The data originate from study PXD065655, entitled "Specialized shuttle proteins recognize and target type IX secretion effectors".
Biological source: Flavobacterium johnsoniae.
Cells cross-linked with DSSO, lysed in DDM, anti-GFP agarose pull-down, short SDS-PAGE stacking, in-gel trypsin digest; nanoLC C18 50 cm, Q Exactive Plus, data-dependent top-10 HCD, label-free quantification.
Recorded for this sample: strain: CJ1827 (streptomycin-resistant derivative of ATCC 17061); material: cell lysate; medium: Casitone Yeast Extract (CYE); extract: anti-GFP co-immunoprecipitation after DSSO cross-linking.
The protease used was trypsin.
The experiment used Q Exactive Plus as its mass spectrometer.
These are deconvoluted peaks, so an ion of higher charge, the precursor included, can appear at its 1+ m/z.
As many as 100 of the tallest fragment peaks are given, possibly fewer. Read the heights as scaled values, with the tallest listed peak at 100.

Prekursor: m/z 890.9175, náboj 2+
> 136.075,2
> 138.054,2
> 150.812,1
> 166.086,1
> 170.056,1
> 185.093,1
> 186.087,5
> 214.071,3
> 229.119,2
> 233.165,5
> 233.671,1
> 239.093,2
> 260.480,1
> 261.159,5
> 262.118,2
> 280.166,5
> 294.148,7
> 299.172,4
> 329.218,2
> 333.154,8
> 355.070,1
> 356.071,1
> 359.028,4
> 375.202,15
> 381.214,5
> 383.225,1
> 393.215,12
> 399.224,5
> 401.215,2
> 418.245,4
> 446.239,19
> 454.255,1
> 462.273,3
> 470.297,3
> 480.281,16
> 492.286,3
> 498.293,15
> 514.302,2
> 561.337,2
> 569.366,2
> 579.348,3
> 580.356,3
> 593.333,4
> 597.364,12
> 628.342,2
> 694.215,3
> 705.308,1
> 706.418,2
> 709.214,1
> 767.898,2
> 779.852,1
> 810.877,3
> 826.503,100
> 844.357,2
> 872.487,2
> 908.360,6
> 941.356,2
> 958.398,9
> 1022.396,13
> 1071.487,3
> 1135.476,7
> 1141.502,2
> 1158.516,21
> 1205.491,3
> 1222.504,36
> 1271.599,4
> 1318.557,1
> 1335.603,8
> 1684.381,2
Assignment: IFNAISLNGD(cam)NM(ox)NER (uncertain, 40%) or IFNAISLNGDNM(ox)NE(cam)R (outside chance, 30%) or anything else (outside chance, 30%)
Positional isomers that this scan does not fully resolve.
Assigned peaks for the leading candidate: {"y7": 908.360, "y8": 1022.396, "y9": 1135.476, "y10": 1222.504, "y11": 1335.603, "b2": 261.159, "b3": 375.202, "b4": 446.239, "y7-CH4SO": 844.357, "y8-CH4SO": 958.398, "y10-CH4SO": 1158.516, "y10-NH3": 1205.491, "y11-CH4SO": 1271.599, "y11-NH3": 1318.557, "b6-H2O": 628.342, "a2": 233.165, "a4": 418.245, "internal NAI": 299.172, "internal FNA": 333.154}